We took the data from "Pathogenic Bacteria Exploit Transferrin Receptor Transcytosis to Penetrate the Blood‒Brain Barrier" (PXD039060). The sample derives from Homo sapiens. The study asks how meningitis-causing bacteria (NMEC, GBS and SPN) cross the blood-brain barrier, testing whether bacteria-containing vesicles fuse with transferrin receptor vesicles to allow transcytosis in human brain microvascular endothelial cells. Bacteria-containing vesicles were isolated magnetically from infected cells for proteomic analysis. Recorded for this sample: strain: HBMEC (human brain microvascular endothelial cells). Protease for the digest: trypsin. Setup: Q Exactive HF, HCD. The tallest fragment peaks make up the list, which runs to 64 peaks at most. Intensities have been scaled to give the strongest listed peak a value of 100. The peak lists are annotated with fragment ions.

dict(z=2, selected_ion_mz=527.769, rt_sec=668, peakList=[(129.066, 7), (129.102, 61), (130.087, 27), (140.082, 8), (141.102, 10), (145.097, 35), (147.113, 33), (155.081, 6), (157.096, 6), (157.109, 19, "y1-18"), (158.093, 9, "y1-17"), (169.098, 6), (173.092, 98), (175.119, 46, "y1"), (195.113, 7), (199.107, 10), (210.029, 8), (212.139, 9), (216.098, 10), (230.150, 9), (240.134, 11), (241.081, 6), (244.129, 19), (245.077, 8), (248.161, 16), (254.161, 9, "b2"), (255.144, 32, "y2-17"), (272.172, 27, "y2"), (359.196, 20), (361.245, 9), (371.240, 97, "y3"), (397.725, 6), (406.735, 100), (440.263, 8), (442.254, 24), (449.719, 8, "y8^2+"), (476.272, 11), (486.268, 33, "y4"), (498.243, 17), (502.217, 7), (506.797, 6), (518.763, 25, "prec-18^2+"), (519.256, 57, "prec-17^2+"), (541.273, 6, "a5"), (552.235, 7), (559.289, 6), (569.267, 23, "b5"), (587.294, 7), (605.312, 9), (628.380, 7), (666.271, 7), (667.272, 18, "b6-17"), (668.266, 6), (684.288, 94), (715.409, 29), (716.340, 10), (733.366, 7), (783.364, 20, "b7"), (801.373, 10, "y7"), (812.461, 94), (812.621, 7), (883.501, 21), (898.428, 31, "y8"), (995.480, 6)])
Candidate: RPAEDDVPR (very high, 99%)
Mods: none
Molecular formula: C43H71N15O16
Theoretical neutral mass: 1053.5203 Da
Cleavages seen: 6 of 8
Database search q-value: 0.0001
Protein match: Transcription elongation factor A protein-like 4 (TCEAL4, Q96EI5)
Protein's organism: Homo sapiens
Measured neutral mass: 1053.523 Da